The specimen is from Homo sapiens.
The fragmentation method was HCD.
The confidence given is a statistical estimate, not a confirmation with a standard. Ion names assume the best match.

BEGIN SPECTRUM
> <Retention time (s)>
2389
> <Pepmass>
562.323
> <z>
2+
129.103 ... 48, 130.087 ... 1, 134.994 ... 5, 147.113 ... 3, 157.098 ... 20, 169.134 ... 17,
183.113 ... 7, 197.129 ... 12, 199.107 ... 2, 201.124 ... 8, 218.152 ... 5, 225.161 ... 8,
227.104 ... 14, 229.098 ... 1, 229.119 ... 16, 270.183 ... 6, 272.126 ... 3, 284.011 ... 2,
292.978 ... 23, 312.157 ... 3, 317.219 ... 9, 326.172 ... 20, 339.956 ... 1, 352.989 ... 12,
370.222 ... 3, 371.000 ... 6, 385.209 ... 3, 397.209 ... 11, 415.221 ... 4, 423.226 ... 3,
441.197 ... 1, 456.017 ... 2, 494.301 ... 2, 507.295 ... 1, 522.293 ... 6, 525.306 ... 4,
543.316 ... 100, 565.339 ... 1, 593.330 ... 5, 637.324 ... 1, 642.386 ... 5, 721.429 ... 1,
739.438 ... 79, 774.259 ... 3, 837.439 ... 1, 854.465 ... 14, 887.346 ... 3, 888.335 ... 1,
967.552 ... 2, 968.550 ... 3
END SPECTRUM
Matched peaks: 129.103 is a2, 130.087 is y1-NH3, 147.113 is y1, 157.098 is b2, 169.134 is internal-PV-CO, 197.129 is internal-PV, 199.107 is internal-PE-CO, 201.124 is y2-NH3, 218.152 is y2, 227.104 is internal-PE, 229.119 is internal-ID, 270.183 is b3, 312.157 is internal-DPV, 317.219 is y3, 326.172 is internal-IDP, 370.222 is y7 2+, 385.209 is b4, 397.209 is internal-PEVA, 423.226 is internal-PVPE, 522.293 is internal-PVPEV, 525.306 is y5-H2O, 543.316 is y5, 593.330 is internal-PVPEVA, 642.386 is y6, 721.429 is y7-H2O, 739.438 is y7, 837.439 is y8-NH3, 854.465 is y8, 967.552 is y9, 968.550 is y9 13C
Peptide matches: {"GVIDPVPEVAK": "confident"}
Formula: C51H86N12O16
Intensity explained: 83%
Cleavages seen: 8 of 10
Protein match: Sphingosine-1-phosphate lyase 1 (SGPL1, O95470)
Position in protein: 293-303
Protein's organism: Homo sapiens
Observed mass: 1122.631 Da
Residues the ladder does not order: G1-V2, P7-E8